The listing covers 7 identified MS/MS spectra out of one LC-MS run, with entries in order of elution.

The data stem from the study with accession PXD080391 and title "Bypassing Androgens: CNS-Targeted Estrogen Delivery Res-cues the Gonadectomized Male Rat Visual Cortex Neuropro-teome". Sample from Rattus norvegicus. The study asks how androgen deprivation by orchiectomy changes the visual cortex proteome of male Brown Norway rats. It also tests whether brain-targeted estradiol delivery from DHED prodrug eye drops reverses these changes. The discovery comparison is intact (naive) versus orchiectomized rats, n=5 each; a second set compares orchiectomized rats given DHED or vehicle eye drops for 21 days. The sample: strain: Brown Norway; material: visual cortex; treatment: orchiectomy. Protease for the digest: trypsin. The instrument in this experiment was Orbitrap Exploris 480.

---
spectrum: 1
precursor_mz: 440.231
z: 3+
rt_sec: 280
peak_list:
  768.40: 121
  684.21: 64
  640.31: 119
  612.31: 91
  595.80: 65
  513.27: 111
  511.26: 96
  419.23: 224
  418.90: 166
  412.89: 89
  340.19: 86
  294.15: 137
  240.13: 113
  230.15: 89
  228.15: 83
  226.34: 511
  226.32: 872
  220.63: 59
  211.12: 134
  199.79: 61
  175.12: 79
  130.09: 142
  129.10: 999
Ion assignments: 129.10 y1-H2O | 130.09 y1-NH3 | 211.12 b2-NH3 | 228.15 b2 | 230.15 y2-CH4SO | 294.15 y2 | 340.19 y5^2 | 418.90 p-CH4SO^3 | 419.23 p-CH4SO^3+i | 511.26 b5 | 513.27 b9^2 | 612.31 a6 | 640.31 b6 | 768.40 b7
Proposed sequence: ARPDAEKKEM[Oxidation]K (prob. 0.99)
Matched intensity: 58%; Bond coverage: 5 of 10; Protein match: Actin-related protein 2/3 complex subunit 2 (Arpc2, P85970); Position in protein: 280-290; Taxon: Rattus norvegicus; Order not shown by the fragments: A1-R2, P3-A5, K8-E9, M10-K11

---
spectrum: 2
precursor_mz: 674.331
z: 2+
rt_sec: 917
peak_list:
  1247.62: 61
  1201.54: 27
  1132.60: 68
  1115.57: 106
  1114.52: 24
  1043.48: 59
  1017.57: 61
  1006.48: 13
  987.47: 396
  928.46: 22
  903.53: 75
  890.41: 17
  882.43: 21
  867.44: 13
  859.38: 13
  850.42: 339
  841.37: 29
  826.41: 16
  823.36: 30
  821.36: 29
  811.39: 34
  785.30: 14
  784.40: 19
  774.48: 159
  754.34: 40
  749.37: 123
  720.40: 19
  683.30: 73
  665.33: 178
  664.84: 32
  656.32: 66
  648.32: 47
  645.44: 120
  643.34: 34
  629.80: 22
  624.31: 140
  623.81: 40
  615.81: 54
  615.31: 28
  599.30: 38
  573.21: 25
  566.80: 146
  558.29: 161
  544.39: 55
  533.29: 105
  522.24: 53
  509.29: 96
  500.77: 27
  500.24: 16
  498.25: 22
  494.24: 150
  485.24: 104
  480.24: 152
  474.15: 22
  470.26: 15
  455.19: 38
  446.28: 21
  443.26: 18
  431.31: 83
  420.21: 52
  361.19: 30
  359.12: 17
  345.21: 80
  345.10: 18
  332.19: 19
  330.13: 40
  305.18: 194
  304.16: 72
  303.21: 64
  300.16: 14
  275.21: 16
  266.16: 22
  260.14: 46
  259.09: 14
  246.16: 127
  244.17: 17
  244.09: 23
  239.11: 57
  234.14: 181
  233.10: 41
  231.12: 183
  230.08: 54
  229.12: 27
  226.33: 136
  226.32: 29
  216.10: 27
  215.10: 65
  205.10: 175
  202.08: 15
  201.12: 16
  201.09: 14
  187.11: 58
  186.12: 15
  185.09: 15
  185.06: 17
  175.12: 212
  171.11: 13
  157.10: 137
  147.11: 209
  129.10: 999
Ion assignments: 129.10 y1-H2O | 147.11 y1 | 201.12 int DL-CO | 205.10 a2 | 229.12 int DL | 233.10 b2 | 234.14 y2 | 239.11 int HT | 260.14 int MK | 266.16 int KH | 300.16 int LDA | 305.18 y3 | 361.19 b3 | 420.21 y4 | 455.19 int HTTD | 470.26 a4 | 480.24 b4-H2O | 485.24 y9-H2O^2 | 494.24 y9^2 | 498.25 b4 | 522.24 b9^2 | 533.29 y5 | 558.29 y10^2 | 599.30 b5 | 623.81 y11^2 | 648.32 y6 | 749.37 y7 | 850.42 y8 | 928.46 b8 | 987.47 y9 | 1043.48 b9 | 1114.52 b10 | 1115.57 y10 | 1201.54 b11
Proposed sequence: TMKHTTDLDASK (prob. 0.99)
Matched intensity: 54%; Bond coverage: 11 of 11; Protein match: Creatine kinase U-type, mitochondrial (Ckmt1, P25809); Position in protein: 138-149; Taxon: Rattus norvegicus; Order not shown by the fragments: none
Looks chimeric with: VDDNEETIKKR [z=2] - 175.12 y1 | 215.10 b2 | 303.21 y2 | 330.13 b3 | 431.31 y3 | 544.39 y4 | 573.21 b5 | 645.44 y5 | 774.48 y6 | 903.53 y7 | 1017.57 y8 | 1132.60 y9 | 1247.62 y10

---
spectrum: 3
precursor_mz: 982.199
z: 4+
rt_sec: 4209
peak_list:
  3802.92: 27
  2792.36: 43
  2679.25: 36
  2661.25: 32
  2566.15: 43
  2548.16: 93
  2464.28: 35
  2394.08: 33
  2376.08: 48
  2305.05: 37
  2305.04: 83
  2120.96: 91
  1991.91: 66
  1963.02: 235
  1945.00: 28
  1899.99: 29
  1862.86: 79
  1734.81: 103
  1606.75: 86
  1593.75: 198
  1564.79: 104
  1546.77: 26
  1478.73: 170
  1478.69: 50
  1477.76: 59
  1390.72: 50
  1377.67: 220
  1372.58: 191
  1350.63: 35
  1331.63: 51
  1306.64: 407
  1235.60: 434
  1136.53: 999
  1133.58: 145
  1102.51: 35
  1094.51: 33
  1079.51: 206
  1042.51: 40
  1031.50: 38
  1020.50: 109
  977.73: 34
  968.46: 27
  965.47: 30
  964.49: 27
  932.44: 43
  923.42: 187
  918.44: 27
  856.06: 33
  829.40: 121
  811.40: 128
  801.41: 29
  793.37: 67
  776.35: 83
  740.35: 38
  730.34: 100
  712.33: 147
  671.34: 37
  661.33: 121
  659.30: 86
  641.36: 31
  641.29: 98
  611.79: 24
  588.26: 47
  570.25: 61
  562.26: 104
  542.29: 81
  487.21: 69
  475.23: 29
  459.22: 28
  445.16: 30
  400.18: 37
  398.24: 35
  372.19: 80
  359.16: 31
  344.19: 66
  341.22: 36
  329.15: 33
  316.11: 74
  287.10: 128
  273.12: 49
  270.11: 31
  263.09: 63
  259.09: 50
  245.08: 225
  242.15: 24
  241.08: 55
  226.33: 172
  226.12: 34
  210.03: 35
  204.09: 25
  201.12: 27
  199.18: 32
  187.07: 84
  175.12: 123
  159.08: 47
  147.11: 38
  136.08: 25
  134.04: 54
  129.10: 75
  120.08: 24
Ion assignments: 134.04 y1 | 245.08 y2-H2O | 263.09 y2 | 316.11 int GEE | 445.16 int GEEE | 459.22 b4 | 475.23 b8-NH3^2 | 570.25 b5-H2O | 588.26 b5 | 611.79 b10^2 | 801.41 a7 | 811.40 b7-H2O | 829.40 b7 | 856.06 b22^3 | 923.42 b15-NH3^2 | 1094.51 b9 | 1102.51 b18-H2O^2 | 1331.63 b23-NH3^2 | 1350.63 b11 | 1478.69 b12 | 1606.75 b13 | 1734.81 b14 | 1862.86 b15 | 1991.91 b16 | 2120.96 b17 | 2305.04 b19-H2O | 2376.08 b20-H2O | 2394.08 b20 | 2548.16 b22-H2O | 2566.15 b22 | 2661.25 b23-H2O | 2679.25 b23 | 2792.36 b24
Proposed sequence: RAAC[Carbamidomethyl]EQLHQQQQQQQEETTAATLLLQGEEEGEED (prob. 0.99)
Matched intensity: 25%; Bond coverage: 18 of 33; Order not shown by the fragments: R1-C4, Q6-L7, H8-Q9, T18-A20, A21-T22, L25-E32
Looks chimeric with: GTGGVDTAAVGGVFDVSNADR [z=2] - 159.08 b2 | 175.12 y1 | 273.12 b4 | 372.19 b5 | 487.21 b6 | 562.26 y5 | 659.30 b8 | 661.33 y6 | 730.34 b9 | 776.35 y7 | 1042.51 b13 | 1079.51 y10 | 1136.53 y11 | 1235.60 y12 | 1306.64 y13 | 1377.67 y14 | 1478.73 y15 | 1593.75 y16

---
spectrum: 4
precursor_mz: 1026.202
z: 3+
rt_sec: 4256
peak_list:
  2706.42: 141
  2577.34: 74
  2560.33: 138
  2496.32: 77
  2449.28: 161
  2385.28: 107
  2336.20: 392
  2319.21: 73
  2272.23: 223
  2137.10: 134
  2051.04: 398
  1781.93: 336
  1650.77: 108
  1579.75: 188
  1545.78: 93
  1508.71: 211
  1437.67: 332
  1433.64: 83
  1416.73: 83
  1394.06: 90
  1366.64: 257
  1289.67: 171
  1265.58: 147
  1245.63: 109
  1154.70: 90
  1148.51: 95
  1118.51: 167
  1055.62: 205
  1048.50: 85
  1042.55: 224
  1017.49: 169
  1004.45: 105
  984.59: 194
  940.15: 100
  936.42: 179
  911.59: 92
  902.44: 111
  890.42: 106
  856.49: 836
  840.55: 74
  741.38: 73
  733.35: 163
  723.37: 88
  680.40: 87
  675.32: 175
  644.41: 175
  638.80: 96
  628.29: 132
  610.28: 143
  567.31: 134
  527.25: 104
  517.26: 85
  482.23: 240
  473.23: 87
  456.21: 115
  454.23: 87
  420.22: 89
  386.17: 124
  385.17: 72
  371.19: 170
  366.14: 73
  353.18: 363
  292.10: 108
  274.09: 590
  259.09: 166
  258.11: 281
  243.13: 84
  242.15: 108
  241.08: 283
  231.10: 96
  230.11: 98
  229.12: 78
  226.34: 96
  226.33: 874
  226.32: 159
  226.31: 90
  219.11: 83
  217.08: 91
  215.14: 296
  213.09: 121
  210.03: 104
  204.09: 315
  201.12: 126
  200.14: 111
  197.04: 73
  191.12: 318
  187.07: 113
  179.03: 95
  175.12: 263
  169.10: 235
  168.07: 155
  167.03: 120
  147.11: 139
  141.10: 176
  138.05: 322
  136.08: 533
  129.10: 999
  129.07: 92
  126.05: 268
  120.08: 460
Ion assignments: 175.12 y1 | 215.14 a2 | 243.13 b2 | 353.18 b3-H2O | 371.19 b3 | 386.17 int QEQ | 482.23 b4-H2O | 610.28 b5-H2O | 628.29 b5 | 644.41 y6 | 723.37 b6-H2O | 741.38 b6 | 856.49 y8 | 984.59 y9 | 1055.62 y10 | 1154.70 y11 | 1545.78 y14 | 1781.93 y16 | 2137.10 y19 | 2319.21 y21-NH3 | 2336.20 y21 | 2385.28 y22-CH4SO | 2449.28 y22 | 2560.33 y23-NH3 | 2577.34 y23 | 2706.42 y24
Proposed sequence: ELQEQLAQQQVHVEM[Oxidation]DVAKPDLTAALR (prob. 0.90)
Matched intensity: 28%; Bond coverage: 14 of 26; Protein match: Glial fibrillary acidic protein (Gfap, P47819); Position in protein: 208-234; Taxon: Rattus norvegicus; Order not shown by the fragments: E1-L2, A7-Q8, Q9-V11, H12-V13, E14-D16, P20-D21, L22-L26
Looks chimeric with: QTTAAAAATFSEQVGGGSGGAGR [z=2] - 230.11 b2 | 473.23 b5 | 675.32 y9 | 902.44 y11 | 1265.58 y14 | 1366.64 y15 | 1437.67 y16 | 1508.71 y17 | 1579.75 y18 | 1650.77 y19

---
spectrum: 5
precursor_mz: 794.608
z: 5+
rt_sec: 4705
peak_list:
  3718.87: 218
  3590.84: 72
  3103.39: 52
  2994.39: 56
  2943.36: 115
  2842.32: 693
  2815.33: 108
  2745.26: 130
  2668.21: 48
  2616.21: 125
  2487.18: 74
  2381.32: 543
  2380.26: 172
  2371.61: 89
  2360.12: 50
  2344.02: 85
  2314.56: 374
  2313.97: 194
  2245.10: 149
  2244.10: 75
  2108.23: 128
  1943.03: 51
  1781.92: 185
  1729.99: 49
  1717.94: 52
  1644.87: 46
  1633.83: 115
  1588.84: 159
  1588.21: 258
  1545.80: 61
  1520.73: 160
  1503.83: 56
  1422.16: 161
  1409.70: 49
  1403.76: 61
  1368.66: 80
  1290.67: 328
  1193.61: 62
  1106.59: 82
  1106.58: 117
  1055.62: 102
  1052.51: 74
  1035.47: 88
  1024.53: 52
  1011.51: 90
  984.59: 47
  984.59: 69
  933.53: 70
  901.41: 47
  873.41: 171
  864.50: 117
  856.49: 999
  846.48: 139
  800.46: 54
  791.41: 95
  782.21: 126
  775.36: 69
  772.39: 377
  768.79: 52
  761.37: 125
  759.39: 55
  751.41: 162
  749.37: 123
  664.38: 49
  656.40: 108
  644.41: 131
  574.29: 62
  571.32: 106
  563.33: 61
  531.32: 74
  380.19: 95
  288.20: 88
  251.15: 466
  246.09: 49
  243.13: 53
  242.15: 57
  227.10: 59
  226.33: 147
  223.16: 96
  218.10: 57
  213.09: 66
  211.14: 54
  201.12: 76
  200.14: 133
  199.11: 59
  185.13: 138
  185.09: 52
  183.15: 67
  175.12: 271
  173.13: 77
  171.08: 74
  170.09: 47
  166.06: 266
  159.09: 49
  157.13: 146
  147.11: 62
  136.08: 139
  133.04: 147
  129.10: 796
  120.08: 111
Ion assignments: 175.12 y1 | 223.16 a2 | 251.15 b2 | 288.20 y2 | 380.19 b3 | 531.32 y5 | 644.41 y6 | 856.49 y8 | 984.59 y9 | 1055.62 y10 | 1520.73 b12 | 1545.80 y14 | 1633.83 b13 | 1644.87 y15 | 1781.92 y16 | 2815.33 b23 | 3718.87 y32
Proposed sequence: IHEEEVRELQEQLAQQQVHVEM[Oxidation]DVAKPDLTAALR (prob. 0.90)
Matched intensity: 24%; Bond coverage: 15 of 33; Protein match: Glial fibrillary acidic protein (Gfap, P47819); Position in protein: 201-234; Taxon: Rattus norvegicus; Order not shown by the fragments: I1-H2, E4-Q12, A14-V18, E21-D23, P27-D28, T30-A32
Looks chimeric with: ALGAHLTSIC[Carbamidomethyl]TPEEQDFVNDRYREYQWIGLNDR [z=5] - 185.13 b2 | 242.15 b3 | 563.33 b6 | 574.29 y5 | 664.38 b7 | 751.41 b8 | 864.50 b9 | 1024.53 b10 | 2244.10 y17 | 2487.18 y19 | 2616.21 y20 | 2745.26 y21 | 2842.32 y22 | 2943.36 y23 | 3103.39 y24

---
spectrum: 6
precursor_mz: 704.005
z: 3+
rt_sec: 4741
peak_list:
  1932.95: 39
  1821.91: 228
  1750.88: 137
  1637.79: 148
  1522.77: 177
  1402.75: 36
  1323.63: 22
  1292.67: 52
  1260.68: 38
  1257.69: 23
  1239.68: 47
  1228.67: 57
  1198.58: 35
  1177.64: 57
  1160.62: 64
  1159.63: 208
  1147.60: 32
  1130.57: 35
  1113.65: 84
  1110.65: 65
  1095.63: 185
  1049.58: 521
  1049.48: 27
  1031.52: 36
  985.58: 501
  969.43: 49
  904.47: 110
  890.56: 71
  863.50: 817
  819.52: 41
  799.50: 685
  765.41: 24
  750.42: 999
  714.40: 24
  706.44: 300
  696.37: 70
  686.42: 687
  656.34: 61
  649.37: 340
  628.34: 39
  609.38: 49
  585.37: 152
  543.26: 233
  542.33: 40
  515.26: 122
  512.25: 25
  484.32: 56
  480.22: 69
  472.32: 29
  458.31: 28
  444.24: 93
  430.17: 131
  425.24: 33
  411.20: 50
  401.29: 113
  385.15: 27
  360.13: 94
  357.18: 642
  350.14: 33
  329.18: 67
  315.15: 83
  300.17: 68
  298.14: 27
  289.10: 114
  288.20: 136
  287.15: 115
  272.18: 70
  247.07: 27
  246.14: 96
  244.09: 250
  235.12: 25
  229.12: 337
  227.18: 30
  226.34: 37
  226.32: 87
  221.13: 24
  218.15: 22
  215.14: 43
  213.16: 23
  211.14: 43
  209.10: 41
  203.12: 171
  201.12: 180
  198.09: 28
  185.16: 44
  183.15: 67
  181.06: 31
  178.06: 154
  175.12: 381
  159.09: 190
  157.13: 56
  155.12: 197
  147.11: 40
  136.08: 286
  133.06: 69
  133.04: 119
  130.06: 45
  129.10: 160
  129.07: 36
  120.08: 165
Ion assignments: 120.08 Imm-F | 133.04 a1 | 175.12 y1 | 289.10 b2 | 360.13 b3 | 696.37 y12^2 | 904.47 y8 | 1130.57 y10-NH3 | 1147.60 y10 | 1260.68 y11 | 1522.77 y13 | 1637.79 y14 | 1750.88 y15 | 1821.91 y16 | 1932.95 y17-NH3
Proposed sequence: C[Carbamidomethyl]QALDMMISRPPGFSPFR (prob. 0.90)
Matched intensity: 14%; Bond coverage: 9 of 17; Order not shown by the fragments: C1-Q2, S9-R10, P11-F17
Looks chimeric with: LDQWLTTM[Oxidation]LLR [z=2] - 229.12 b2 | 288.20 y2 | 357.18 b3 | 401.29 y3 | 543.26 b4 | 649.37 y5 | 656.34 b5 | 750.42 y6 | 863.50 y7 | 1049.58 y8 | 1177.64 y9 | 1292.67 y10

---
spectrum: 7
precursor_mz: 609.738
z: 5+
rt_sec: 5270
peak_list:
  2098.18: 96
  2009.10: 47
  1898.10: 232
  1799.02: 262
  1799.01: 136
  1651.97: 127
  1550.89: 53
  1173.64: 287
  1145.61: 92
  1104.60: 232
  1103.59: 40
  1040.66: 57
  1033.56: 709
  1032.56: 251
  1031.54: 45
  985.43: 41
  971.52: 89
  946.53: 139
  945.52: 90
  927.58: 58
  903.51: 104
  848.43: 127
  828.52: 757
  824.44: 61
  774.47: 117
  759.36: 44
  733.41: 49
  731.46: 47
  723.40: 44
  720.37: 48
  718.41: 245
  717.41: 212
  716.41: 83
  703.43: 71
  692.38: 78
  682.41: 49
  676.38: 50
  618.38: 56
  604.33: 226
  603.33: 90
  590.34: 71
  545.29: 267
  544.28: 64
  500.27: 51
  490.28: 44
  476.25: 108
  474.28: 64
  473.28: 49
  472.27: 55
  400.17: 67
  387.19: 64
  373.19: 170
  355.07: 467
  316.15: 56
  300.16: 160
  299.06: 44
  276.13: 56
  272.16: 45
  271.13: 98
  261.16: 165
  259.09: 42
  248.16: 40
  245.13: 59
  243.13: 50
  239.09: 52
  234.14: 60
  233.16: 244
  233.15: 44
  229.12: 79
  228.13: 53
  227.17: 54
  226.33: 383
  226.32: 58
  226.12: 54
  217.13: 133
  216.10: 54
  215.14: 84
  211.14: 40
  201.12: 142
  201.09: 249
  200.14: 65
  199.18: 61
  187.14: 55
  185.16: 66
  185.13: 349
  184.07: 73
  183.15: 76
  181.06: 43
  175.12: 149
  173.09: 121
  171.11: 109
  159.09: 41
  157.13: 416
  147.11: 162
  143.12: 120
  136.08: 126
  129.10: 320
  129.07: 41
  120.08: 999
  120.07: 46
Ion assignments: 120.08 Imm-F | 129.10 y1-H2O | 147.11 y1 | 233.16 a2 | 261.16 b2 | 300.16 int VAE | 373.19 int QPF | 476.25 b4 | 490.28 y4 | 618.38 y5 | 676.38 y18^3 | 682.41 int PLKETI | 692.38 a6 | 720.37 b6 | 731.46 y6 | 828.52 y7 | 848.43 b7 | 927.58 y8 | 1040.66 y9 | 1550.89 y14 | 1651.97 y15 | 1799.02 y16 | 1898.10 y17 | 2009.10 y18-H2O | 2098.18 y19
Proposed sequence: FLSQPFQVAEVFTGHMGKLVPLKETIK (prob. 0.99)
Matched intensity: 34%; Bond coverage: 17 of 26; Order not shown by the fragments: F1-L2, S3-Q4, P5-F6, G14-K18, E24-I26
Looks chimeric with: LASDLLEWIR [z=2] - 175.12 y1 | 185.13 b2 | 272.16 b3 | 387.19 b4 | 474.28 y3 | 500.27 b5 | 716.41 y5 | 1031.54 y8